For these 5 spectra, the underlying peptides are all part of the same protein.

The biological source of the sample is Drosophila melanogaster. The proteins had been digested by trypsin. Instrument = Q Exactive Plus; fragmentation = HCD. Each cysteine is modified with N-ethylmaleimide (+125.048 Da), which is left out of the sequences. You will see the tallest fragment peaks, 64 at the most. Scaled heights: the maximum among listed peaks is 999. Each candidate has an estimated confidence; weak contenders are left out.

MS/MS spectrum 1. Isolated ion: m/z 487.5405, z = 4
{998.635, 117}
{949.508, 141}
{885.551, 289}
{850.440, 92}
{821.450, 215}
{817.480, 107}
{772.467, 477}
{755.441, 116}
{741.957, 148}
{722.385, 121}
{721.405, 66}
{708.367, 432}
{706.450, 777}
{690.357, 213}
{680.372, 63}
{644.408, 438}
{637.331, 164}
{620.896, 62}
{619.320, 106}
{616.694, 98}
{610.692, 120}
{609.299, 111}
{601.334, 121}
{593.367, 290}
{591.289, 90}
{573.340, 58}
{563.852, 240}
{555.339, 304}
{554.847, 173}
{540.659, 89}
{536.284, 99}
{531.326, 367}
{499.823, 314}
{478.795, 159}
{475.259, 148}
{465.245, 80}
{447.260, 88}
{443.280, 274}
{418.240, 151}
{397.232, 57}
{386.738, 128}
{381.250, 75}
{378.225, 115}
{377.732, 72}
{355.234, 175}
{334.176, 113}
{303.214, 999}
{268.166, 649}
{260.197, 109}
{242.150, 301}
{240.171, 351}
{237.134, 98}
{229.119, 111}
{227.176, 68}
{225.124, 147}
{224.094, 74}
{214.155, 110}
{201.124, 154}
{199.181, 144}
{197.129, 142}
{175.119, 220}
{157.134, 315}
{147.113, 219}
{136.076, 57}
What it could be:
1) VEVHATALQLLQILDKR (high, 99%)
Matched peaks: 175.119 [y1], 199.181 [int. LL-CO], 201.124 [a2], 214.155 [int. LQ-CO], 227.176 [int. LL], 229.119 [b2], 237.134 [int. VH], 242.150 [int. LQ], 303.214 [y2], 355.234 [int. LQL], 377.732 [y6-H2O++], 378.225 [y6-NH3++], 386.738 [y6++], 418.240 [y3], 443.280 [y7++], 465.245 [b4], 475.259 [b9++], 499.823 [y8++], 531.326 [y4], 536.284 [b5], 540.659 [y14+++], 554.847 [y9-H2O++], 555.339 [y9-NH3++], 563.852 [y9++], 616.694 [y16+++], 619.320 [b6-H2O], 637.331 [b6], 644.408 [y5], 680.372 [a7], 690.357 [b7-H2O], 708.367 [b7], 741.957 [y13++], 755.441 [y6-NH3], 772.467 [y6], 821.450 [b8], 885.551 [y7], 949.508 [b9], 998.635 [y8]

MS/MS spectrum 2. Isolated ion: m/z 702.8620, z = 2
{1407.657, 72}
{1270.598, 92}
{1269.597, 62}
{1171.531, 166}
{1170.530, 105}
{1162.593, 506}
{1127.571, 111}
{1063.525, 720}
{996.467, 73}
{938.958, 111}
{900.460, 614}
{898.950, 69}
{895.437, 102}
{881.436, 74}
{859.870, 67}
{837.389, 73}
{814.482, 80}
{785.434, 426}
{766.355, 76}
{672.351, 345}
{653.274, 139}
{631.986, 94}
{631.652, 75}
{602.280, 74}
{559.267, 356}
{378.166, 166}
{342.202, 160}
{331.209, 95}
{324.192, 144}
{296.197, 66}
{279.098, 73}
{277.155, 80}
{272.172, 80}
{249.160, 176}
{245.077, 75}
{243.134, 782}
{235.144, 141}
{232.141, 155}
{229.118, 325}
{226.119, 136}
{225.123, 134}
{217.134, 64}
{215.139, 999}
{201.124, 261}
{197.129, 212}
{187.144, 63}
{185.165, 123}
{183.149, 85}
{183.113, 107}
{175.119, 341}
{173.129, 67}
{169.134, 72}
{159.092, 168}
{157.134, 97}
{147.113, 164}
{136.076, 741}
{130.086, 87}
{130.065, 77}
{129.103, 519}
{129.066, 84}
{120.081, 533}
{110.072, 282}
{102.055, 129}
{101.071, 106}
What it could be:
1) EIVYDLLCVGR (high, 99%)
Matched peaks: 102.055 [a1], 136.076 [immonium Y], 175.119 [y1], 201.124 [int. DL-CO], 215.139 [a2], 225.123 [b2-H2O], 229.118 [int. DL], 232.141 [y2], 243.134 [b2], 279.098 [int. YD], 324.192 [b3-H2O], 331.209 [y3], 342.202 [b3], 378.166 [int. VYD], 559.267 [y4], 602.280 [b5-H2O], 672.351 [y5], 785.434 [y6], 900.460 [y7], 1063.525 [y8], 1162.593 [y9]

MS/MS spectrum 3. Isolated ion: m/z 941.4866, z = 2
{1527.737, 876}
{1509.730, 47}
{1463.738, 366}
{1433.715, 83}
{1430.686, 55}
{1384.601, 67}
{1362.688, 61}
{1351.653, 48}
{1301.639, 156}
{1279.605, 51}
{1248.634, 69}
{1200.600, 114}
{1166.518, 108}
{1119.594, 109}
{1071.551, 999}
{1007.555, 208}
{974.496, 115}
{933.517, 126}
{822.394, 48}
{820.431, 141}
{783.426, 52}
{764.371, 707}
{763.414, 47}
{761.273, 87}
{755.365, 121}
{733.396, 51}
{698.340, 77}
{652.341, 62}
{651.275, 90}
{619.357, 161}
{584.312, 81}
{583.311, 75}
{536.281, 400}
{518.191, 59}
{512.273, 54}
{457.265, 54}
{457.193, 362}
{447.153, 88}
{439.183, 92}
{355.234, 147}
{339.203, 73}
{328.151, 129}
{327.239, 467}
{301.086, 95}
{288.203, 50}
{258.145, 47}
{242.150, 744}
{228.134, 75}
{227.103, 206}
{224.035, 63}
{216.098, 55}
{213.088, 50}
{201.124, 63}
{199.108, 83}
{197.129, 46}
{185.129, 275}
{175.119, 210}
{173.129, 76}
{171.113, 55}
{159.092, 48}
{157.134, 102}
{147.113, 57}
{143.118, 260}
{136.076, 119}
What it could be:
1) ALGIPETEPPLIDVM[Oxidation]DR (high, 99%)
Matched peaks: 143.118 [int. LG-CO], 157.134 [a2], 171.113 [int. LG], 175.119 [y1], 185.129 [b2], 199.108 [int. PE-CO], 227.103 [int. PE], 242.150 [b3], 327.239 [a4], 328.151 [int. PET], 355.234 [b4], 457.193 [int. PETE], 536.281 [y9++], 651.275 [y5], 755.365 [y13-H2O++], 974.496 [y8], 1007.555 [y9-CH4SO], 1071.551 [y9], 1200.600 [y10], 1301.639 [y11], 1430.686 [y12], 1463.738 [y13-CH4SO], 1509.730 [y13-H2O], 1527.737 [y13]

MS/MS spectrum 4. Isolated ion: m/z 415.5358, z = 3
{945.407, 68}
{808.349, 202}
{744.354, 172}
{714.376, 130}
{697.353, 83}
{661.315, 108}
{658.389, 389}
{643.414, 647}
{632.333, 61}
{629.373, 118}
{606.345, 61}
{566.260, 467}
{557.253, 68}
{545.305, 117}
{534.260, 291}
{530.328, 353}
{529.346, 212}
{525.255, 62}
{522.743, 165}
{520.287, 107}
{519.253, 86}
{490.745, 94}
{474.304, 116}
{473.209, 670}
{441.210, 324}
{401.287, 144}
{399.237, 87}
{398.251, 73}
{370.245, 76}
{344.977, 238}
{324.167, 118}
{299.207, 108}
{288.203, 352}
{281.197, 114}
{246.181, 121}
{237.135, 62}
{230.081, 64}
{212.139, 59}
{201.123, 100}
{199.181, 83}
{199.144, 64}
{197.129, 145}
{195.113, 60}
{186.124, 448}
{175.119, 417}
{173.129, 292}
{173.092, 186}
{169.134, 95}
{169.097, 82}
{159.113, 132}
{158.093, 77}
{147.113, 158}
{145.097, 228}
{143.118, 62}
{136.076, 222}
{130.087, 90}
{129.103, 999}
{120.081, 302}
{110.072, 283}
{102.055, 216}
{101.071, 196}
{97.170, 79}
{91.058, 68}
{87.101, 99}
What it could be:
1) LSVHM[Oxidation]DEELR (high, 99%)
Matched peaks: 102.055 [immonium E], 110.072 [immonium H], 158.093 [y1-NH3], 173.129 [a2], 175.119 [y1], 201.123 [b2], 288.203 [y2], 324.167 [int. SVH], 399.237 [y3-H2O], 441.210 [y7-CH4SO++], 473.209 [y7++], 490.745 [y8-CH4SO++], 520.287 [b5-CH4SO], 522.743 [y8++], 534.260 [y9-CH4SO++], 557.253 [y9-H2O++], 566.260 [y9++], 661.315 [y5], 744.354 [y6-CH4SO], 808.349 [y6], 945.407 [y7]
Probably mixed in: KIQSQEIQIR, charge 3, m/z 414.91; its peaks: 370.245 [b3], 529.346 [y4], 658.389 [y5], 714.376 [b6]

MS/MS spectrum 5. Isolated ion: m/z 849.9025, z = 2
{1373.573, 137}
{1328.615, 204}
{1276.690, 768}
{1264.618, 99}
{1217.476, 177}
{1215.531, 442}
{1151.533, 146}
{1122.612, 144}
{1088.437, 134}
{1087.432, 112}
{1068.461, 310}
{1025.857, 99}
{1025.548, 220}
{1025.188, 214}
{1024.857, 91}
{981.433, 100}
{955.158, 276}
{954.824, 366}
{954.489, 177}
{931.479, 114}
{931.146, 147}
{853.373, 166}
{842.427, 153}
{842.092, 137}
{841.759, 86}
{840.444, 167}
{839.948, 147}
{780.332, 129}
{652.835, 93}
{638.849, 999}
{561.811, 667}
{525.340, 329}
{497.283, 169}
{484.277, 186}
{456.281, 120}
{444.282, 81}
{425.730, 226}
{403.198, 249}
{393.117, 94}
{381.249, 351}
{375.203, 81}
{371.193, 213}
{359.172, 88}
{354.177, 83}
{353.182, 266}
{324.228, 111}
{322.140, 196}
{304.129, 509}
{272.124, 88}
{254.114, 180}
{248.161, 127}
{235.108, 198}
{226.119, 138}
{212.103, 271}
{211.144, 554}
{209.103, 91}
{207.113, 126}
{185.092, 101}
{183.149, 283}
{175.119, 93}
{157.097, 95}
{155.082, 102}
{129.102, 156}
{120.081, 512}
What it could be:
1) SPSVIFSQSSDLM[Oxidation]ER (high, 99%)
Matched peaks: 120.081 [immonium F], 157.097 [a2], 175.119 [y1], 185.092 [b2], 254.114 [b3-H2O], 272.124 [b3], 353.182 [b4-H2O], 371.193 [b4], 456.281 [a5], 484.277 [b5], 853.373 [y7], 981.433 [y8], 1068.461 [y9], 1151.533 [y10-CH4SO], 1215.531 [y10], 1264.618 [y11-CH4SO], 1328.615 [y11]
Probably mixed in: SFSVPGPPPTGGATPVTK, charge 2, m/z 848.95; its peaks: 235.108 [b2], 248.161 [y2], 322.140 [b3], 444.282 [y4], 1122.612 [y12], 1276.690 [y14]

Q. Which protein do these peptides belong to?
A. Protein furry (fry, Q9VT28).